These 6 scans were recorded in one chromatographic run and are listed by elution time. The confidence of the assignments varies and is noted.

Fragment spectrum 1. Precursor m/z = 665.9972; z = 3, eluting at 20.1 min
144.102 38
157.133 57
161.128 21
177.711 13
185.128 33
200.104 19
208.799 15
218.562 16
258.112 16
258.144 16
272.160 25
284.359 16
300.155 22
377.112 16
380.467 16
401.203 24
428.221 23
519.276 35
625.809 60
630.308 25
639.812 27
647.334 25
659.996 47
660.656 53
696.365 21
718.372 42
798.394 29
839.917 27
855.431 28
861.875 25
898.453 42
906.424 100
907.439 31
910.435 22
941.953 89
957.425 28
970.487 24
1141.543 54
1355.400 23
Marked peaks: [(519.276, "y4+"), (647.334, "y5+"), (718.372, "y6+"), (855.431, "y7+"), (428.221, "y7++"), (906.424, "y15++"), (941.953, "y16++"), (185.128, "b2+"), (300.155, "b3+"), (898.453, "b8+"), (1141.543, "b10+"), (639.812, "b11++"), (401.203, "y3-NH3+"), (630.308, "y5-NH3+"), (839.917, "y14-H2O++"), (157.133, "a2+"), (272.160, "a3+"), (659.996, "parent-H2O+++"), (200.104, "internal AQ")]
Proposed peptide: LADELRAEQDHAQTQE[Methyl]K [0.60]; alternatively LADELRAEQDHAQTQEK[Methyl] [0.30]
Too few site-determining ions to place the modification firmly.
Protein: Myosin heavy chain, muscle-like (LOC103512418, A0A3Q0IZQ4); Species: Diaphorina citri

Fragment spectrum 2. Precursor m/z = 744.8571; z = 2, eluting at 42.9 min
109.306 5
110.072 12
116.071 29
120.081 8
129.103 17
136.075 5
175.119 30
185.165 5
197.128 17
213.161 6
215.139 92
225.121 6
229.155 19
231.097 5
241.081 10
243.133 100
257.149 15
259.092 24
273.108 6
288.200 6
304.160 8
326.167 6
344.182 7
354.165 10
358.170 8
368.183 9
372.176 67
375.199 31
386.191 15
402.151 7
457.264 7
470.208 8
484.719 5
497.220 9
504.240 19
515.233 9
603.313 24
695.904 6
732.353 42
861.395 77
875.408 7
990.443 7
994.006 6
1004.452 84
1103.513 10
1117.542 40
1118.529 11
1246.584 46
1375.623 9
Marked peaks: [(175.119, "y1+"), (304.160, "y2+"), (375.199, "y3+"), (504.240, "y4+"), (603.313, "y5+"), (732.353, "y6+"), (861.395, "y7+"), (1004.452, "y8+"), (1117.542, "y9+"), (1246.584, "y10+"), (1375.623, "y11+"), (243.133, "b2+"), (372.176, "b3+"), (358.170, "y3-NH3+"), (225.121, "b2-H2O+"), (354.165, "b3-H2O+"), (215.139, "a2+"), (344.182, "a3+"), (229.155, "internal LE[Methyl]-CO"), (231.097, "internal EE-CO"), (241.081, "internal EE-H2O"), (257.149, "internal LE[Methyl]"), (259.092, "internal EE"), (273.108, "internal E[Methyl]E"), (368.183, "internal ELE[Methyl]-H2O"), (386.191, "internal ELE[Methyl]"), (402.151, "internal E[Methyl]EE"), (515.233, "internal EELE[Methyl]")]
Proposed peptide: IEELE[Methyl]EEVEAER [0.85]; alternatively IEELEE[Methyl]EVEAER [0.05]
Too few site-determining ions to place the modification firmly.
Molecular formula: C62H101N15O27; Bonds covered: 11 of 11; Protein: Myosin heavy chain, muscle-like (LOC103520899, A0A3Q0JGS7); Species: Diaphorina citri

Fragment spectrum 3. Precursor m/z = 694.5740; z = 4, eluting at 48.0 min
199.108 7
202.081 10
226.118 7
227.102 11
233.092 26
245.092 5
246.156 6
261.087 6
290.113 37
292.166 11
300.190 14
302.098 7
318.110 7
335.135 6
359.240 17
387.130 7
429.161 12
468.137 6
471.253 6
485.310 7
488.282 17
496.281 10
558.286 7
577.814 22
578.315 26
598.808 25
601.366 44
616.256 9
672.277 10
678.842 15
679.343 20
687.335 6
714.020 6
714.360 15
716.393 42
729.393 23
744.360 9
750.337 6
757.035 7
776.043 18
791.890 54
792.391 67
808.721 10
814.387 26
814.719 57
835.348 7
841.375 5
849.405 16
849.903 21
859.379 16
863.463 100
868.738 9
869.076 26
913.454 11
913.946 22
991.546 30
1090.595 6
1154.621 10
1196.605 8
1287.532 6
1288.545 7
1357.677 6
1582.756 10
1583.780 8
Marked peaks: [(246.156, "y2+"), (359.240, "y3+"), (488.282, "y4+"), (601.366, "y5+"), (716.393, "y6+"), (863.463, "y7+"), (496.281, "y8++"), (1154.621, "y9+"), (577.814, "y9++"), (678.842, "y11++"), (791.890, "y13++"), (849.405, "y14++"), (913.454, "y15++"), (714.020, "y18+++"), (757.035, "y19+++"), (776.043, "y20+++"), (814.387, "y21+++"), (868.738, "y22+++"), (335.135, "b3+"), (471.253, "y4-NH3+"), (318.110, "b3-NH3+"), (199.108, "internal PE-CO"), (202.081, "internal SN"), (227.102, "internal PE"), (292.166, "internal YK"), (302.098, "internal N[Deamidated]GE"), (429.161, "internal DPES"), (578.315, "y9++ M+1"), (679.343, "y11++ M+1"), (792.391, "y13++ M+1"), (814.719, "y21+++ M+1"), (849.903, "y14++ M+1")]
Proposed peptide: GNYN[Deamidated]GESNIKDPESDYKFDLELAR [0.75]; alternatively GNYNGESN[Deamidated]IKDPESDYKFDLELAR [0.15]
Too few site-determining ions to place the modification firmly.
Protein: LOW QUALITY PROTEIN: apolipophorins-like (LOC103505251, A0A3Q0IJI9); Species: Diaphorina citri

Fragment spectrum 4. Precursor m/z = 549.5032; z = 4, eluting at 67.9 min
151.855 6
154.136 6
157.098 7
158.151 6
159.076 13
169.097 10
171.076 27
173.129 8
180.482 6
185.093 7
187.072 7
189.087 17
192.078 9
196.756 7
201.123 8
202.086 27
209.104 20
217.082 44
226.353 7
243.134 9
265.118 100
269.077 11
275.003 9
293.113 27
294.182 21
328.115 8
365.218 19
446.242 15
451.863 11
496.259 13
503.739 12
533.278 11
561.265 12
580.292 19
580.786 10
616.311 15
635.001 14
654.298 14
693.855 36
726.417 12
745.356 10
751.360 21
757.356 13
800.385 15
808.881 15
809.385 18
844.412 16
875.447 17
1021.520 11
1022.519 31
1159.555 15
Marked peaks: [(294.182, "y2+"), (365.218, "y3+"), (496.259, "y4+"), (875.447, "y7+"), (1022.519, "y8+"), (580.292, "y9++"), (693.855, "y12++"), (751.360, "y13++"), (293.113, "b2+"), (265.118, "a2+")]
Proposed peptide: YETDANN[Deamidated]GVAHFLEHMAFK [0.85]
Molecular formula: C98H139N25O31S; Bonds covered: 9 of 18; Protein: Mitochondrial-processing peptidase subunit beta-like (LOC103504947, A0A1S4ET77); Species: Diaphorina citri

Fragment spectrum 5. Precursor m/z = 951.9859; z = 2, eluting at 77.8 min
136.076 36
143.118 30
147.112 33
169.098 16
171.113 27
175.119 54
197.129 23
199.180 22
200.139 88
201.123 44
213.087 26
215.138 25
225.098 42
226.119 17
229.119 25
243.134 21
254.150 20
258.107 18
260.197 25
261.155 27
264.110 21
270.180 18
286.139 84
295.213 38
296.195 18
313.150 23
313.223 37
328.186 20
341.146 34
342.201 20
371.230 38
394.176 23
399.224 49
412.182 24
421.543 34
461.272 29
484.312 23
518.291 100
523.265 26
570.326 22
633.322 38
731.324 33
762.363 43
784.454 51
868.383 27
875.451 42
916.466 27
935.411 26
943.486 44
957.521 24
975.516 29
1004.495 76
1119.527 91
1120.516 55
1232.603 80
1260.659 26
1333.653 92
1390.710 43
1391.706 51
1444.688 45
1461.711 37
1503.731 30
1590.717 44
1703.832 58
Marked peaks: [(175.119, "y1+"), (518.291, "y4+"), (633.322, "y5+"), (762.363, "y6+"), (875.451, "y7+"), (1004.495, "y8+"), (1119.527, "y9+"), (1232.603, "y10+"), (1333.653, "y11+"), (1461.711, "y12+"), (1703.832, "y14+"), (916.466, "y15++"), (200.139, "b2+"), (313.223, "b3+"), (570.326, "b5+"), (784.454, "b7+"), (1444.688, "y12-NH3+"), (295.213, "b3-H2O+"), (296.195, "b3-NH3+"), (943.486, "parent-NH3++"), (197.129, "internal TL-H2O"), (201.123, "internal SL"), (215.138, "internal TL"), (229.119, "internal LD"), (243.134, "internal LE"), (258.107, "internal EQ"), (371.230, "internal KLE")]
Proposed peptide: AKLEQTLDELEDSLE[Methyl]R [0.85]
Molecular formula: C80H135N21O32; Bonds covered: 13 of 15; Protein: Myosin heavy chain, muscle-like (LOC103512418, A0A3Q0IZQ4); Species: Diaphorina citri

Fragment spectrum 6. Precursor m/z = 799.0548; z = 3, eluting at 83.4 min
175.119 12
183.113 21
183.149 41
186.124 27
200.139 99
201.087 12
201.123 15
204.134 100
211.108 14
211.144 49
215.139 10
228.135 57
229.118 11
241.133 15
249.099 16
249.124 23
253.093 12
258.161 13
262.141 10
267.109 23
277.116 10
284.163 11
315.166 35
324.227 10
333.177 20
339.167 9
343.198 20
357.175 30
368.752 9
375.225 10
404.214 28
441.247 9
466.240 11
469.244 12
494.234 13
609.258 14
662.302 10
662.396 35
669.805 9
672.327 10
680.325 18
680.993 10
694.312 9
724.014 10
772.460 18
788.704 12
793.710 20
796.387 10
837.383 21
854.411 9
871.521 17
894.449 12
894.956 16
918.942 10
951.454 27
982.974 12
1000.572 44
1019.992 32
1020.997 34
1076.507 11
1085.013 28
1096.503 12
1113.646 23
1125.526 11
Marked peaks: [(204.134, "y2+"), (333.177, "y3+"), (404.214, "y4+"), (662.302, "y6+"), (951.454, "y16++"), (1019.992, "y17++"), (680.325, "y17+++"), (228.135, "b2+"), (357.175, "b3+"), (494.234, "b4+"), (609.258, "b5+"), (837.383, "b7+"), (1096.503, "b18++"), (186.124, "y2-H2O+"), (315.166, "y3-H2O+"), (211.108, "b2-NH3+"), (339.167, "b3-H2O+"), (200.139, "a2+"), (466.240, "a4+")]
Proposed peptide: NLEHDIDNIRE[Methyl]QLEEEAEGK [0.15]; alternatively NLEHDIDNIREQLE[Methyl]EEAEGK [0.15]; alternatively NLEHDIDNIR[Methyl]EQLEEEAEGK [0.05]
Too few site-determining ions to place the modification firmly.

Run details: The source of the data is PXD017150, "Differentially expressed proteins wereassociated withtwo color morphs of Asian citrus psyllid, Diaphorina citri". Sampled organism(s): Diaphorina citri. Proteolytic enzyme: trypsin. The measurements were made on Q Exactive.